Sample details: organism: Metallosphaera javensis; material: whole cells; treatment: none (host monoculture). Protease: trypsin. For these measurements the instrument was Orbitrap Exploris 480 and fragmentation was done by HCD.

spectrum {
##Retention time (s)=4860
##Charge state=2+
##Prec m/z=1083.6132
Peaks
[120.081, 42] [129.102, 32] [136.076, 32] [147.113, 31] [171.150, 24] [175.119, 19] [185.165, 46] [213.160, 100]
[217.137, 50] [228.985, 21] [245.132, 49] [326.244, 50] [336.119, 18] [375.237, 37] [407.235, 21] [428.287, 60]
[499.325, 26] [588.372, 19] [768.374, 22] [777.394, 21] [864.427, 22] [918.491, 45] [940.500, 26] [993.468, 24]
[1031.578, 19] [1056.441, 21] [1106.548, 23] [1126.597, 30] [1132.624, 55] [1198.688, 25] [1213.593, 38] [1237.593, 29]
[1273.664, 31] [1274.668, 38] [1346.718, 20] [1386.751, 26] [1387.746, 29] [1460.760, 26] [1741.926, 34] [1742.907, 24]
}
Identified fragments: y1-H2O = 129.102, y1 = 147.113, a2 = 185.165, b2 = 213.160, b3 = 326.244, y4 = 428.287, y5 = 499.325, y11 = 1198.688, y18 = 1741.926
Suggested sequence: VLIVGGGDSAVDWALTLAPIAK, good, 90%
Modifications: none; Formula: C100H164N24O29; Theoretical neutral mass: 2165.2096 Da; Mass error: +1.0 ppm; Share of listed intensity explained: 31%; Bonds covered: 7 of 21; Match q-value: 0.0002; Residues the ladder does not order: V1-L2, G5-V11, D12-L17, P19-A21
Likely also present: MLIDSFNDVTITNDGATIVK (2+), giving b2 = 245.132, y6 = 588.372, y9 = 918.491, y10 = 1031.578, y11 = 1132.624, y13 = 1346.718, y14 = 1460.760